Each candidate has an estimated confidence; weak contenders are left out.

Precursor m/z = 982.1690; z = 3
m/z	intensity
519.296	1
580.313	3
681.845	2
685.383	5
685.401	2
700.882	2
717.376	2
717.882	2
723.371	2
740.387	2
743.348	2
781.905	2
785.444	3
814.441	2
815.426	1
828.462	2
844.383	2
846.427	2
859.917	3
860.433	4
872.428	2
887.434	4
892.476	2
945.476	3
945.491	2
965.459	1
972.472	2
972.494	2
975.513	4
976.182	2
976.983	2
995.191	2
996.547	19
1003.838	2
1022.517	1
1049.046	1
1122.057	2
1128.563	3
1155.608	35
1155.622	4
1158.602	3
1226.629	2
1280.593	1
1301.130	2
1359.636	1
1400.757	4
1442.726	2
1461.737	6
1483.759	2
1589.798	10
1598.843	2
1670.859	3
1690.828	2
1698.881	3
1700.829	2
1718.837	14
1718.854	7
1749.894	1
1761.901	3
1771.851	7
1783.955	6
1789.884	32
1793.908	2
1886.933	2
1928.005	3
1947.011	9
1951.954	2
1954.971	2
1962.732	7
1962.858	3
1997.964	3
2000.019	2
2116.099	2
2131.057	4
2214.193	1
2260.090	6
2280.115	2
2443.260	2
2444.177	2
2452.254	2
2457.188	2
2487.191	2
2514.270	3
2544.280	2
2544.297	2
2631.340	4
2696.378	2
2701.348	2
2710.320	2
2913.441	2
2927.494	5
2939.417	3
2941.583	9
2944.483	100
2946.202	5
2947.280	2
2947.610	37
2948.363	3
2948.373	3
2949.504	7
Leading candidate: FPDAEGNIKNYIVQEAPIMEPELQAK, high
Chemical formula: C132H206N32O42S
Bond coverage: 13 of 25
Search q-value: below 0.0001
Precursor neutral mass: 2943.485 Da
Residues the ladder does not order: F1-A4, E5-N7, N10-I12, P21-K26
Annotation:
internal-IKNY: 519.296
b12^2+: 681.845
y6: 685.383
y7: 814.441
b8: 844.383
b15^2+: 859.917
y8: 945.476
b9: 972.472
b20-NH3^2+: 1122.057
y10: 1155.608
y11: 1226.629
b13: 1461.737
y13: 1483.759
b14: 1589.798
b15-H2O: 1700.829
b15: 1718.837
b16-H2O: 1771.851
b16: 1789.884
b17: 1886.933
y17-H2O: 1954.971
b18: 2000.019
b19: 2131.057
y19: 2214.193
b20: 2260.090
y22: 2514.270
b24-NH3: 2710.320
precursor: 2944.483

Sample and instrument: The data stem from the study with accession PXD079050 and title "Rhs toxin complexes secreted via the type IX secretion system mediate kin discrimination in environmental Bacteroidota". The origin of the sample is Chryseobacterium nematophagum. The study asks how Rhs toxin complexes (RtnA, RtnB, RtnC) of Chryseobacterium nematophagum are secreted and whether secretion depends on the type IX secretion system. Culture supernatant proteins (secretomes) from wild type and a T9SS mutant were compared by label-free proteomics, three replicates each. enzyme=trypsin. MS used: timsTOF HT.